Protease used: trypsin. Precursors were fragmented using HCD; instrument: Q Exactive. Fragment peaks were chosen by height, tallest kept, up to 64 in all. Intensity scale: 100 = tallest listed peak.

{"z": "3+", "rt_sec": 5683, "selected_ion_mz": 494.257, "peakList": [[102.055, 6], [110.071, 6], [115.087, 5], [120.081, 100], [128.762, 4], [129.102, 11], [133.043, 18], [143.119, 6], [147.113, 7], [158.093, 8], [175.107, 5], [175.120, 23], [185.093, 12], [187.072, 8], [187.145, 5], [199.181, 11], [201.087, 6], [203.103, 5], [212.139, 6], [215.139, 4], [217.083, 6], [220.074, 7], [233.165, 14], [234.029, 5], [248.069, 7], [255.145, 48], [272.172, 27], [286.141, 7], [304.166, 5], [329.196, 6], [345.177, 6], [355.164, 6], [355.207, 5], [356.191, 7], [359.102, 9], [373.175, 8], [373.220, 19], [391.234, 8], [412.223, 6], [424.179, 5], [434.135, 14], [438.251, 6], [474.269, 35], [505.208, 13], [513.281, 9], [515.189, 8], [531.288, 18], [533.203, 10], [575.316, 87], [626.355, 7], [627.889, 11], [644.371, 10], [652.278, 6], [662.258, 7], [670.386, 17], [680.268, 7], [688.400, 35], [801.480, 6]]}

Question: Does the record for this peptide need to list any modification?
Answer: Yes. Modification entry: carbamidomethylation on C1.

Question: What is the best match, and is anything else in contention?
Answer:
1) C(cam)SEGVFLLTTTPR	0.99

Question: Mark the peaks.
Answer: 102.055 (imm E), 120.081 (imm F), 133.043 (a(1)), 158.093 (y(1)-NH3), 175.107 (internal-TT-CO), 175.120 (y(1)), 185.093 (internal-TT-H2O), 187.072 (internal-EG), 187.145 (internal-LT-CO), 203.103 (internal-TT), 215.139 (internal-LT), 217.083 (internal-SE), 220.074 (a(2)), 248.069 (b(2)), 255.145 (y(2)-NH3), 272.172 (y(2)), 286.141 (internal-EGV), 304.166 (internal-GVF), 355.207 (y(3)-H2O), 356.191 (y(3)-NH3), 359.102 (b(3)-H2O), 373.175 (internal-SEGV), 373.220 (y(3)), 434.135 (b(4)), 474.269 (y(4)), 505.208 (a(5)), 515.189 (b(5)-H2O), 533.203 (b(5)), 575.316 (y(5)), 652.278 (a(6)), 662.258 (b(6)-H2O), 670.386 (y(6)-H2O), 680.268 (b(6)), 688.400 (y(6)), 801.480 (y(7))